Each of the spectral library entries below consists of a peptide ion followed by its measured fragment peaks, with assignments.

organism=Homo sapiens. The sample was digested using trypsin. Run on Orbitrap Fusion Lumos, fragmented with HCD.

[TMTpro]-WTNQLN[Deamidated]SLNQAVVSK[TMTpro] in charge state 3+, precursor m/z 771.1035
136.076, int 4;
178.407, int 83;
200.102, int 5 "int QA";
226.082, int 9;
228.134, int 3 "int LN";
230.170, int 9;
233.180, int 5;
243.108, int 14 "int NQ";
297.118, int 4;
298.139, int 5;
299.171, int 4 "int QAV";
305.214, int 8 "tag ion";
314.145, int 10 "int NQA";
339.166, int 4;
353.695, int 4;
356.192, int 6 "int NQL";
362.209, int 3;
388.288, int 4;
409.211, int 4;
417.725, int 10;
430.192, int 4 "int N[Deamidated]SLN";
451.320, int 43 "y(1)";
463.298, int 4 "a(1)";
474.267, int 9;
491.294, int 25 "b(1)";
505.330, int 4;
537.349, int 6;
538.352, int 96 "y(2)";
541.224, int 4;
558.251, int 7;
592.341, int 14 "b(2)";
629.288, int 4;
636.417, int 5;
637.420, int 100 "y(3)";
671.339, int 4;
688.369, int 5 "b(3)-18";
706.384, int 22 "b(3)";
719.427, int 5;
723.410, int 4;
736.488, int 50 "y(4)";
738.928, int 12;
744.377, int 7;
752.888, int 29;
779.403, int 4;
779.895, int 10;
788.408, int 20;
806.447, int 6 "a(4)";
807.526, int 23 "y(5)";
834.442, int 65 "b(4)";
919.530, int 6 "a(5)";
930.500, int 4 "b(5)-17";
935.584, int 5 "y(6)";
947.526, int 63 "b(5)";
964.552, int 4;
1036.603, int 7;
1049.629, int 4 "y(7)";
1062.553, int 17 "b(6)";
1121.588, int 4 "a(7)";
1125.574, int 5;
1131.573, int 11 "b(7)-18";
1149.586, int 32 "b(7)";
1244.661, int 8 "b(8)-18";
1262.670, int 14 "b(8)";
1376.711, int 9 "b(9)"
Confidence: confident, 99%

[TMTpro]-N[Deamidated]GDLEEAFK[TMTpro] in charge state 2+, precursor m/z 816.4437
110.071, int 30;
120.081, int 8 "immonium F";
136.076, int 31;
175.119, int 12;
178.404, int 74;
178.410, int 100;
179.170, int 5;
230.170, int 32;
232.176, int 7;
233.180, int 13;
305.214, int 28 "tag ion";
323.225, int 10;
388.288, int 12;
415.219, int 12;
419.257, int 7;
420.241, int 91 "b(1)";
451.320, int 68 "y(1)";
532.341, int 11;
536.273, int 7;
580.361, int 11;
582.318, int 7;
592.290, int 37 "b(3)";
598.388, int 25 "y(2)";
604.356, int 6;
604.688, int 12;
605.023, int 9;
607.311, int 8;
632.975, int 7;
638.980, int 8;
669.425, int 24 "y(3)";
681.993, int 10;
705.374, int 9 "b(4)";
715.365, int 13;
750.467, int 18;
750.884, int 8;
783.449, int 11;
798.468, int 22 "y(4)";
810.406, int 9;
825.962, int 8;
828.970, int 7;
834.416, int 20 "b(5)";
847.448, int 10;
890.376, int 5;
927.510, int 9 "y(5)";
935.458, int 6 "a(6)";
963.457, int 30 "b(6)";
990.452, int 8;
1034.493, int 31 "b(7)";
1040.593, int 22 "y(6)";
1052.508, int 6;
1057.520, int 7;
1102.532, int 6;
1153.570, int 7 "a(8)";
1181.563, int 17 "b(8)";
1212.641, int 60 "y(8)";
1327.667, int 15;
1402.710, int 11;
1453.722, int 6;
1469.741, int 10;
1470.741, int 28;
1471.737, int 46;
1474.748, int 21;
1475.751, int 24;
1476.756, int 40
Confidence: confident, 99%

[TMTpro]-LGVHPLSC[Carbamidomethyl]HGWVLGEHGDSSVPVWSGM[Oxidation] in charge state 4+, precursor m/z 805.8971
110.071, int 25 "immonium H";
149.027, int 9;
159.076, int 51 "y(2)-64";
159.092, int 71 "immonium W";
166.053, int 84 "y(1)";
169.133, int 35 "int VP-28";
178.404, int 78;
178.410, int 100;
197.128, int 11 "int VP";
223.075, int 86 "y(2)";
310.107, int 55 "y(3)";
356.228, int 20 "b(4)^2";
383.208, int 12 "int PVW";
418.298, int 15 "b(1)";
447.298, int 9;
451.320, int 15;
461.296, int 11 "b(6)^2";
470.239, int 11 "int PVWS";
479.159, int 9;
496.185, int 29 "y(4)";
539.317, int 13;
550.388, int 12;
574.388, int 38 "b(3)";
638.383, int 37;
639.359, int 10;
653.357, int 9 "b(9)^2";
653.858, int 11 "b(9)^2 isotope";
681.867, int 24 "b(10)^2";
683.453, int 14 "a(4)";
692.307, int 26 "y(6)";
695.365, int 11 "b(16)^3";
707.389, int 14;
711.447, int 59 "b(4)";
714.372, int 10 "b(17)^3";
752.714, int 34 "b(18)^3";
760.910, int 10;
761.410, int 12;
773.953, int 11;
774.907, int 22 "b(11)^2";
775.721, int 10;
776.056, int 17;
778.474, int 15;
781.725, int 11 "b(19)^3";
782.059, int 33;
798.728, int 44;
799.063, int 76;
801.404, int 19;
810.736, int 21 "b(20)^3";
824.440, int 24 "b(12)^2";
828.424, int 12;
834.427, int 21;
837.755, int 37;
838.089, int 85;
843.759, int 11 "b(21)^3";
844.093, int 28 "b(21)^3 isotope";
876.444, int 9;
880.983, int 18 "b(13)^2";
881.483, int 22 "b(13)^2 isotope";
909.478, int 9;
974.014, int 30 "b(15)^2";
1206.591, int 11 "b(20)-18^2";
1207.095, int 17 "b(20)-18^2 isotope";
1256.628, int 13;
1265.637, int 15
Confidence: confident, 99%

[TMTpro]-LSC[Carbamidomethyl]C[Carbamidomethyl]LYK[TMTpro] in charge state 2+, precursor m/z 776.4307
173.149, int 3;
178.404, int 28;
178.410, int 40;
230.170, int 30;
232.176, int 7;
233.180, int 12;
304.230, int 4;
305.214, int 31 "tag ion";
388.288, int 6;
390.303, int 23 "a(1)";
408.100, int 5 "int SC[Carbamidomethyl]C[Carbamidomethyl]";
418.298, int 60 "b(1)";
430.175, int 4;
451.320, int 58 "y(1)";
505.331, int 20 "b(2)";
521.183, int 5 "int SC[Carbamidomethyl]C[Carbamidomethyl]L";
614.383, int 50 "y(2)";
637.366, int 7 "a(3)";
647.350, int 4 "b(3)-18";
665.361, int 14 "b(3)";
727.467, int 21 "y(3)";
730.926, int 3;
734.383, int 7;
767.425, int 7 "precursor-18^2";
797.397, int 15 "a(4)";
825.392, int 39 "b(4)";
847.467, int 8;
887.497, int 19 "y(4)";
910.481, int 20 "a(5)";
938.476, int 54 "b(5)";
973.423, int 3;
974.423, int 5;
978.436, int 3;
979.441, int 4;
1047.528, int 22 "y(5)";
1073.543, int 14 "a(6)";
1087.505, int 3;
1093.524, int 3;
1101.539, int 49 "b(6)";
1118.562, int 4;
1119.549, int 8;
1134.560, int 61 "y(6)";
1158.540, int 3;
1166.565, int 3;
1167.568, int 3;
1168.572, int 3;
1231.576, int 3;
1241.616, int 3;
1243.613, int 3;
1247.646, int 25;
1319.680, int 11;
1322.688, int 20;
1366.706, int 3;
1372.704, int 5;
1373.701, int 7;
1376.713, int 3;
1377.715, int 4;
1378.714, int 5;
1389.724, int 25;
1390.719, int 80;
1391.715, int 100;
1394.726, int 54;
1395.729, int 68;
1396.733, int 89
Confidence: confident, 99%

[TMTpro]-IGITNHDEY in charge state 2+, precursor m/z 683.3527
110.071, int 66 "immonium H";
178.403, int 6;
178.410, int 17;
217.082, int 6 "int DE-28";
224.114, int 4 "int NH-28";
230.170, int 4;
235.082, int 6;
245.076, int 5 "int DE";
252.109, int 8 "int NH";
253.093, int 26 "int HD";
305.214, int 4 "tag ion";
333.083, int 6;
350.109, int 3;
364.125, int 6 "int HDE-18";
367.136, int 8 "int NHD";
382.135, int 7 "int HDE";
390.303, int 9 "a(1)";
418.298, int 24 "b(1)";
448.269, int 12;
451.157, int 6;
456.783, int 17;
462.267, int 8 "b(6)-17^2";
468.183, int 9 "int TNHD";
470.780, int 18 "b(6)^2";
475.320, int 26 "b(2)";
483.788, int 11;
492.301, int 13;
514.296, int 3;
519.288, int 7 "b(7)-18^2";
519.780, int 36 "b(7)-17^2";
528.294, int 100 "b(7)^2";
545.198, int 4 "y(4)-18";
560.409, int 13 "a(3)";
563.209, int 19 "y(4)";
570.304, int 4;
578.817, int 11;
584.302, int 10 "b(8)-17^2";
588.404, int 39 "b(3)";
592.815, int 28 "b(8)^2";
597.225, int 3;
601.820, int 5;
625.188, int 4;
638.288, int 5;
643.199, int 4;
645.424, int 4;
665.833, int 4;
671.441, int 9 "b(4)-18";
674.346, int 4 "precursor-18^2";
674.839, int 6 "precursor-17^2";
677.251, int 5 "y(5)";
689.451, int 31 "b(4)";
706.478, int 10;
759.468, int 3;
775.498, int 11 "a(5)";
778.299, int 6 "y(6)";
785.483, int 13 "b(5)-18";
803.494, int 86 "b(5)";
900.460, int 4;
931.377, int 4 "y(8)-17";
948.403, int 6 "y(8)";
1204.557, int 4;
1205.557, int 6;
1209.570, int 3;
1210.574, int 5
Confidence: confident, 99%